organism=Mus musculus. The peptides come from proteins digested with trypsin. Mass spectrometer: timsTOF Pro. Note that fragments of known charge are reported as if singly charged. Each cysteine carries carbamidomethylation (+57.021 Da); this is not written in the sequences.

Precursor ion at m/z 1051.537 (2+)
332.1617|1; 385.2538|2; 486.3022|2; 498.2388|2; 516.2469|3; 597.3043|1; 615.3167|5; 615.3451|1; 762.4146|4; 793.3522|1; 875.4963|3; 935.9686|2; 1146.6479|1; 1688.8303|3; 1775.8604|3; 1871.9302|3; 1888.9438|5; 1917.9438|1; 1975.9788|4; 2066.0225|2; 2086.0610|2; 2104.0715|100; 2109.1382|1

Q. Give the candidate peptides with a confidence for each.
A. ALM(ox)TTVCYSAIIFETPLR [0.99]

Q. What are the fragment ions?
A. {"385.2538": "y3", "486.3022": "y4", "615.3451": "y5", "762.4146": "y6", "875.4963": "y7", "1146.6479": "y10", "1917.9438": "y16", "332.1617": "b3", "793.3522": "b7", "516.2469": "b5-H2O", "615.3167": "b6-H2O"}